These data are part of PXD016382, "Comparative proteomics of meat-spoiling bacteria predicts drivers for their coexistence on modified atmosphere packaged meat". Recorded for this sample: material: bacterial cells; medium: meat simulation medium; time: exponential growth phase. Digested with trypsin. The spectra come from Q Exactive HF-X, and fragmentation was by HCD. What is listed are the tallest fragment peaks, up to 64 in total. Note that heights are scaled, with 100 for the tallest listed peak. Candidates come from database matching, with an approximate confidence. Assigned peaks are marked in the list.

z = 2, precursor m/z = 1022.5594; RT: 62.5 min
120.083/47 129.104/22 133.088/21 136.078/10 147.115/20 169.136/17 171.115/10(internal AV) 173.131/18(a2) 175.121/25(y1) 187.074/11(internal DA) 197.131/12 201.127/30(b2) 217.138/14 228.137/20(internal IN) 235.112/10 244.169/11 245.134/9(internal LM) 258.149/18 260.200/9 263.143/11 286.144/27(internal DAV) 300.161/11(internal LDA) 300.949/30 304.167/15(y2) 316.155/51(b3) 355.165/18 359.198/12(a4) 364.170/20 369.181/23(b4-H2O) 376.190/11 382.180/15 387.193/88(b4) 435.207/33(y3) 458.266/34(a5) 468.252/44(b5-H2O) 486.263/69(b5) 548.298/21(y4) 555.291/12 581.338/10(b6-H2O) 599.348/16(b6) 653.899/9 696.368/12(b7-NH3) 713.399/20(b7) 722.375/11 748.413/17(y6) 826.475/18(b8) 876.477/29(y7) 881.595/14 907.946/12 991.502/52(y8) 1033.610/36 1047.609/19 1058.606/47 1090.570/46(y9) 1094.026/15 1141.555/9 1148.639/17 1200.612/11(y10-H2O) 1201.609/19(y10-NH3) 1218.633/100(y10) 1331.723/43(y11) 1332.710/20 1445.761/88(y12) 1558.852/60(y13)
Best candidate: SLDAVINIQVDQSLLMER
How sure: 99%
Competing matches: none close
Elemental formula: C87H150N24O30S
Monoisotopic mass: 2043.0670 Da
Error: +18.2 ppm
Cleavages seen: 15 of 17
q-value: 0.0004
From protein: Adenylate kinase (adk, A0A1D2KD15)
Location: 106-123
Precursor neutral mass: 2043.104 Da
Order not shown by the fragments: S1-L2, S13-L14